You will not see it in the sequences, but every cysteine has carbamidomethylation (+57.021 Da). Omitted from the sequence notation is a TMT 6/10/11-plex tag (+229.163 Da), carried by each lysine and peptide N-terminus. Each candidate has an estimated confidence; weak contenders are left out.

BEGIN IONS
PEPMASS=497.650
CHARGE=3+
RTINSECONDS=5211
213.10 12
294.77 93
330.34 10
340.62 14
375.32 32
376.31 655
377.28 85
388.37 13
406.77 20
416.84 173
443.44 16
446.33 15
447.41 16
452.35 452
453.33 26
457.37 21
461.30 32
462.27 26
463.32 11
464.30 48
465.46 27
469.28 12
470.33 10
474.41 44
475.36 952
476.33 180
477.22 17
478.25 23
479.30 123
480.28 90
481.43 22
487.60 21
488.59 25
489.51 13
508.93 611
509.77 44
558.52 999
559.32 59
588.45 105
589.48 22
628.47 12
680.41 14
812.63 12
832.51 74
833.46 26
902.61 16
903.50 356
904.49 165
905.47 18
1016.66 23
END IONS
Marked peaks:
376.31,y1 +K
475.36,y2 +V
588.45,y3 +I
294.77,y3++
832.51,b6
416.84,b6++
903.50,b7 +A
452.35,b7++
1016.66,b8 +I
508.93,b8++
558.52,b9++ +V
457.37,y2-H2O
377.28,y1 M+1
476.33,y2 M+1
589.48,y3 M+1
833.46,b6 M+1
904.49,b7 M+1
Candidate peptides: {"VLADFGAIVK": "almost certain"}
Elemental formula: C65[13C]8H121N13[15N]2O17
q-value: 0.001
Precursor neutral mass: 1489.928 Da

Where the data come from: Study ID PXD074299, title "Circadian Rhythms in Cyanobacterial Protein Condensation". In terms of species, the sample is from Synechococcus elongatus PCC 7942 = FACHB-805. The sample: strain: PCC 7942; time: dusk; extract: soluble supernatant fraction. The proteins underwent trypsin digestion. Precursors were fragmented using CID; instrument: Orbitrap Fusion Lumos. Expect fragment mass errors of up to 0.5 m/z.